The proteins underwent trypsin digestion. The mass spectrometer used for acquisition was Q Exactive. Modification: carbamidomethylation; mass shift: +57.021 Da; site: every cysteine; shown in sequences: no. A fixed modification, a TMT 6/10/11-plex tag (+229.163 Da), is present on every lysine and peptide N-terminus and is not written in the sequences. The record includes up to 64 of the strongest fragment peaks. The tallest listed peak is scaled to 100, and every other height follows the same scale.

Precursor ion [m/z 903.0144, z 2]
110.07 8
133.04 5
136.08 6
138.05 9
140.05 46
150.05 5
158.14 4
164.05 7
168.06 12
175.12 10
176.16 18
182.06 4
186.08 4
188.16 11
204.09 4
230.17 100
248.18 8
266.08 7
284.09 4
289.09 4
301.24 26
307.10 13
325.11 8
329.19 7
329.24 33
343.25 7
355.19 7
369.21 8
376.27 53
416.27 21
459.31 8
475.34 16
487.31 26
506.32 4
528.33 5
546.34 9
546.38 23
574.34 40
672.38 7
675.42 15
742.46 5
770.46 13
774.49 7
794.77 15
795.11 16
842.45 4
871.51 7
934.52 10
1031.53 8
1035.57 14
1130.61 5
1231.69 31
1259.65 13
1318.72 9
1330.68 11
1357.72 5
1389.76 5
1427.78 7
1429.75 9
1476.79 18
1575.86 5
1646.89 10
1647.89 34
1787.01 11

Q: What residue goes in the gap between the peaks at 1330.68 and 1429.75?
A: They sit 99.07 apart, and that matches valine (V) (residue mass 99.07).

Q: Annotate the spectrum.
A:
376.27 → y1
475.34 → y2
546.38 → y3
675.42 → y4
774.49 → y5
934.52 → y6
1035.57 → y7
1231.69 → y9
1318.72 → y10
1389.76 → y11
1476.79 → y12
329.24 → b1
416.27 → b2
487.31 → b3
574.34 → b4
770.46 → b6
871.51 → b7
1031.53 → b8
1130.61 → b9
1259.65 → b10
1330.68 → b11
1429.75 → b12
301.24 → a1
459.31 → a3
546.34 → a4
742.46 → a6
133.04 → C(cam) immonium
230.17 → tag ion

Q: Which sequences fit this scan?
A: VSASPVTCVEAVK
Certainty: secure
Alternative assignments: nothing close

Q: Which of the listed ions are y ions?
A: y1, y2, y3, y4, y5, y6, y7, y9, y10, y11 and y12.

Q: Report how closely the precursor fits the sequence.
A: Theory gives m/z 903.0158; the error is then -1.5 ppm.

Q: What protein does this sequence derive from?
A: SCP domain-containing protein (NEMVEDRAFT_v1g102563, A7S310), residues 61 to 73.

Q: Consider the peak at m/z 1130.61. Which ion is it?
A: m/z 1130.61 is b9: the first 9 residues (VSASPVTCV), charge 1+.